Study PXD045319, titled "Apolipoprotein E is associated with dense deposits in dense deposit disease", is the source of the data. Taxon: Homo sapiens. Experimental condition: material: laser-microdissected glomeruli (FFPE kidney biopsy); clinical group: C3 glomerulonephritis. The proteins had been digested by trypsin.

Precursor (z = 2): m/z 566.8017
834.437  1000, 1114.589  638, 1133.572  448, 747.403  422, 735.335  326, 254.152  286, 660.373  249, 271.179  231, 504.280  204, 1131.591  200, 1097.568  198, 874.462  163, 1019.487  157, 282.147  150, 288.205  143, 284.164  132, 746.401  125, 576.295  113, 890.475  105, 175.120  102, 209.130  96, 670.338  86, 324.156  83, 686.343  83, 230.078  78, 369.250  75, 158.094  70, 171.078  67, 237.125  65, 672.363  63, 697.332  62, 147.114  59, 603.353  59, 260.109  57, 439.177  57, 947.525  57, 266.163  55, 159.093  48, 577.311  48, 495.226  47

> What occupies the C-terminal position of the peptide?
Arginine, written R.

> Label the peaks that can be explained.
y1 at 175.120, y2 at 288.205, y4 at 504.280, y5 at 603.353, y6 at 660.373, y7 at 747.403, y8 at 834.437, y9 at 947.525, b2-NH3 at 282.147, a1 at 158.094, a2 at 271.179

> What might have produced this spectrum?
1. [Carbamidomethyl]-QLSSGVSEIR [85%]

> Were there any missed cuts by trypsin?
No, none.

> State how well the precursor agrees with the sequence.
From the calculated m/z, 566.8015, an error of +0.4 ppm follows.

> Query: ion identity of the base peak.
The ion observed at m/z 834.437 is y8. It represents the last 8 residues (SSGVSEIR), charge 1+.

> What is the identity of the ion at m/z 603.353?
m/z 603.353 corresponds to y5, i.e. the last 5 residues (VSEIR), charge 1+.